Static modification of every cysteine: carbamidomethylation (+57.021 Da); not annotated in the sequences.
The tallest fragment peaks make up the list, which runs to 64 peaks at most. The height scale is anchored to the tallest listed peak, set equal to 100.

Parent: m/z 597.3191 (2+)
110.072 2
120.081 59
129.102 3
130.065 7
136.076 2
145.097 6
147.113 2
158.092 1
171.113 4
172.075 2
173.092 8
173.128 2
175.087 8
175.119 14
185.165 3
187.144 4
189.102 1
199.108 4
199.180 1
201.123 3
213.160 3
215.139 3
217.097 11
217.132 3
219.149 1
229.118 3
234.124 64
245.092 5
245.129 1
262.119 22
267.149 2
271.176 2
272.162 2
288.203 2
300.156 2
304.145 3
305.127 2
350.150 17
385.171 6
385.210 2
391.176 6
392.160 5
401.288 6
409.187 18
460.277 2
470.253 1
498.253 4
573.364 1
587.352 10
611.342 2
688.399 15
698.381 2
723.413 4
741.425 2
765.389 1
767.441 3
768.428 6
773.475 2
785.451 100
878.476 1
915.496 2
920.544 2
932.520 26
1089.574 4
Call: NFFPTGEILR 99%
Mass error: -0.3 ppm
Matched intensity: 76%
Bond coverage: 7 of 9
Source protein: Beta-hexosaminidase (fdl, B1P868)
Organism: Spodoptera frugiperda
Neutral mass: 1192.624 Da
Residues whose order the peaks leave open: N1-F2, G6-E7
Peak annotations:
120.081: immonium F
158.092: y1-NH3
171.113: int(PT-CO)
175.119: y1
199.108: int(PT)
217.132: int(FP-CO)
234.124: a2
245.092: b2-NH3
245.129: int(FP)
262.119: b2
271.176: y2-NH3
288.203: y2
300.156: int(GEI)
385.171: int(PTGE)
391.176: b3-H2O
392.160: b3-NH3
401.288: y3
409.187: b3
498.253: int(PTGEI)
587.352: y5
611.342: int(PTGEIL)
688.399: y6
767.441: y7-H2O
768.428: y7-NH3
785.451: y7
915.496: y8-NH3
932.520: y8

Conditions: Species listed for the study: Spodoptera frugiperda and Trichoplusia ni. Sample conditions: strain: Sf21; material: cells; extract: tryptic peptides, high pH reversed-phase prefractionated; method: MaxQuant Andromeda peak list, HCD FTMS. The proteins underwent trypsin digestion. Where isotope peaks gave a fragment's charge, it was converted to its singly charged m/z.